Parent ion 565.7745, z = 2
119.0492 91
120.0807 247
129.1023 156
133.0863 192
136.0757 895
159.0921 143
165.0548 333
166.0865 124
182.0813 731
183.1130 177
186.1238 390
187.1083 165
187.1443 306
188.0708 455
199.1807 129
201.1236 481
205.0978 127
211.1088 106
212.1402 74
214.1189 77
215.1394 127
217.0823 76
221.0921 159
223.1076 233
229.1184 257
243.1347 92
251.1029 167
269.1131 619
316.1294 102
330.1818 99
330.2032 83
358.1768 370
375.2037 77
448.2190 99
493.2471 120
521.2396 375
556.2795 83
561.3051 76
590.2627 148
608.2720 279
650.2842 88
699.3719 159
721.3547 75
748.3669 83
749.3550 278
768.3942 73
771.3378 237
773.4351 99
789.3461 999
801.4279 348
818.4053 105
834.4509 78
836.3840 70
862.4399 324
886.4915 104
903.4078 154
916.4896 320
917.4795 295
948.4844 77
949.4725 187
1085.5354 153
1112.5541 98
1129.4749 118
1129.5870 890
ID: EVIPPYYSY (confidence 0.99)
Modifications: none
Calculated mass: 1129.5332 Da
Explained intensity: 43%
Cleavages seen: 5 of 8
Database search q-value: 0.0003
Protein match: Tyrosyl-DNA phosphodiesterase 2 (TDP2, O95551)
Position in protein: 152-160
Protein's organism: Homo sapiens
Precursor neutral mass: 1129.534 Da
Annotated peaks: 182.0813 is y1, 269.1131 is y2, 789.3461 is y6, 229.1184 is b2, 699.3719 is b6, 862.4399 is b7, 949.4725 is b8, 251.1029 is y2-H2O, 771.3378 is y6-H2O, 211.1088 is b2-H2O, 201.1236 is a2, 358.1768 is internal-PPY, 521.2396 is internal-PPYY, 608.2720 is internal-PPYYS, 136.0757 is imm Y

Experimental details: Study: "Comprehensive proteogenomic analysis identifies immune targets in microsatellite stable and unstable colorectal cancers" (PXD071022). Sample: Homo sapiens. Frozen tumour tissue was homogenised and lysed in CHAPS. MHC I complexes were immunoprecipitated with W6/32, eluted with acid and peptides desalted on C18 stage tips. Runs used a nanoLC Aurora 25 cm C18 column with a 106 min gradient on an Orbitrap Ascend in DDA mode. Sample conditions: material: primary tumor tissue (large intestine); clinical group: colorectal adenocarcinoma; extract: HLA class I peptides (W6/32 immunoprecipitation). The peptides were not produced by a protease digestion step. Run on Orbitrap Ascend.